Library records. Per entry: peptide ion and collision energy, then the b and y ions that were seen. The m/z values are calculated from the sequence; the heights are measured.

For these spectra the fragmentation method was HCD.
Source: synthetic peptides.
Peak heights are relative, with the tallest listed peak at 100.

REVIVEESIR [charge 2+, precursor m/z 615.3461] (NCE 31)
175.12|100.0 y1
286.15|8.6 b2
288.20|19.6 y2
363.71|4.0 b6^2
375.24|18.5 y3
385.22|0.8 b3
423.24|6.6 y7^2
504.28|16.1 y4
537.30|6.2 y9^2
633.32|1.5 y5
726.41|25.4 b6
845.47|7.1 y7
855.46|4.1 b7
942.49|8.1 b8
944.54|7.8 y8
1055.57|13.9 b9
1073.58|6.6 y9

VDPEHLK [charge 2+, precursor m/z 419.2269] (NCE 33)
147.11|68.6 y1
215.10|100.0 b2
260.20|13.1 y2
312.16|29.1 b3
441.20|20.1 b4
623.35|19.9 y5

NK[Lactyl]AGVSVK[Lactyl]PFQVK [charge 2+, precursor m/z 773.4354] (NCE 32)
147.11|22.8 y1
246.18|18.0 y2
315.17|100.0 b2
374.24|6.5 y3
386.20|51.7 b3
409.74|5.5 y6^2
443.22|20.5 b4
513.28|1.5 b9^2
521.31|4.5 y4
542.29|7.2 b5
618.36|71.2 y5
629.33|2.2 b6
728.39|1.7 b7
818.48|15.4 y6
917.55|3.3 y7
1004.58|21.9 y8
1103.65|0.6 y9
1160.67|32.3 y10
1231.70|35.4 y11

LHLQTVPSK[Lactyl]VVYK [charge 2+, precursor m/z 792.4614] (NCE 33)
147.11|11.0 y1
251.15|100.0 b2
310.18|16.3 y2
364.23|38.1 b3
409.24|6.6 y3
492.29|7.5 b4
508.31|4.6 y4
538.81|2.0 b9^2
593.34|4.2 b5
692.41|18.0 b6
708.43|2.3 y5
735.92|12.8 y12^2
892.51|56.3 y7
991.58|11.8 y8
1076.61|4.9 b9
1092.63|16.6 y9
1175.68|3.8 b10
1220.69|15.5 y10
1274.75|4.6 b11
1333.77|34.9 y11

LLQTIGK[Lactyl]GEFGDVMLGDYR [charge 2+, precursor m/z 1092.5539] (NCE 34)
175.12|36.4 y1
227.18|7.7 b2
338.18|100.0 y2
355.23|13.7 b3
453.21|4.7 y3
456.28|9.2 b4
510.23|6.0 y4
754.36|9.9 y6
853.42|22.9 y7
1025.47|5.1 y9
1172.54|12.7 y10
1301.58|7.0 y11
1358.60|32.5 y12
1558.72|8.2 y13
1615.74|28.5 y14

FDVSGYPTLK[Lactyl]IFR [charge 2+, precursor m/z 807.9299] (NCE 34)
175.12|7.6 y1
322.19|5.1 y2
362.17|2.3 b3
435.27|5.5 y3
473.79|5.0 y7^2
506.22|0.4 b5
555.32|0.6 y8^2
635.39|5.8 y4
748.47|4.0 y5
849.52|4.6 y6
946.57|100.0 y7
1109.64|9.9 y8
1166.66|24.2 y9
1253.69|53.5 y10
1352.76|0.8 y11

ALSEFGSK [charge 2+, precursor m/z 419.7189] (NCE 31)
147.11|11.3 y1
185.13|25.5 b2
234.14|7.9 y2
272.16|3.9 b3
284.14|0.2 y5^2
291.17|13.0 y3
384.20|4.4 y7^2
438.23|26.7 y4
567.28|5.1 y5
605.29|0.2 b6
654.31|100.0 y6
767.39|8.3 y7

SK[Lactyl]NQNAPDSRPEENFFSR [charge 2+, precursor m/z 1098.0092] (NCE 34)
175.12|22.3 y1
288.16|17.8 b2
402.20|11.1 b3
634.80|100.0 y10^2
644.30|9.8 b5
670.33|17.6 y5
715.34|24.0 b6
1025.47|45.7 y8
1170.55|10.6 b10
1268.60|26.7 y10

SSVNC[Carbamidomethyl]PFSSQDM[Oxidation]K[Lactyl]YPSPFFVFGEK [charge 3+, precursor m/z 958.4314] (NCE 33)
147.11|17.9 y1
175.07|2.9 b2
333.18|8.4 y3
388.18|7.1 b4
480.25|26.4 y4
485.76|8.1 y8^2
529.27|3.5 y9^2
579.31|12.6 y5
659.33|7.8 y11^2
726.38|12.3 y6
873.45|6.0 y7
970.50|41.8 y8
1057.54|12.0 y9
1154.59|100.0 y10
1317.65|38.6 y11

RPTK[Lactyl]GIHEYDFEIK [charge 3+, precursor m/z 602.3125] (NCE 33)
147.11|35.8 y1
254.16|2.8 b2
260.20|33.9 y2
306.68|5.1 b5^2
389.24|2.7 y3
431.75|29.3 b7^2
496.27|37.5 b8^2
536.31|11.9 y4
540.75|11.8 y8^2
555.32|3.8 b4
577.80|9.2 b9^2
597.30|2.1 y9^2
612.35|13.8 b5
635.31|100.0 b10^2
651.33|4.1 y5
708.85|26.9 b11^2
725.43|36.5 b6
773.37|44.8 b12^2
814.40|11.5 y6
829.91|3.0 b13^2
862.49|9.9 b7
943.44|15.2 y7
991.53|6.7 b8
1080.50|5.2 y8
1154.60|1.8 b9
1269.62|3.7 b10
1545.73|1.9 b12

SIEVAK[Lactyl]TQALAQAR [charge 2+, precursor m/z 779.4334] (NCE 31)
175.12|33.9 y1
201.12|87.8 b2
246.16|22.0 y2
330.17|100.0 b3
374.21|19.9 y3
429.23|26.7 b4
445.25|53.2 y4
500.27|18.7 b5
529.80|5.4 y9^2
558.34|21.4 y5
614.85|0.7 y11^2
629.37|39.1 y6
700.39|4.8 b6
757.43|39.3 y7
801.44|0.9 b7
858.48|93.6 y8
929.49|0.2 b8
1058.60|47.2 y9
1113.61|1.3 b10
1129.63|65.0 y10
1184.65|0.7 b11
1228.70|22.3 y11
1357.74|9.3 y12

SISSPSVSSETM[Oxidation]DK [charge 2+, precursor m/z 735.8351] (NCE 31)
147.11|45.3 y1
201.12|100.0 b2
262.14|65.1 y2
288.16|41.5 b3
409.18|12.5 y3
510.22|11.9 y4
548.74|97.1 y10^2
592.26|58.1 y11^2
639.27|18.1 y5
726.30|36.5 y6
813.33|84.2 y7
912.40|16.6 y8
999.43|22.2 y9
1096.48|73.6 y10
1270.55|49.4 y12

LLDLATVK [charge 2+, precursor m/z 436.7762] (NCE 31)
147.11|8.9 y1
227.18|26.7 b2
246.18|0.4 y2
266.18|0.3 y5^2
342.20|11.0 b3
347.23|19.7 y3
380.23|1.8 y7^2
418.27|27.2 y4
531.35|20.3 y5
646.38|100.0 y6
726.44|0.1 b7
759.46|27.7 y7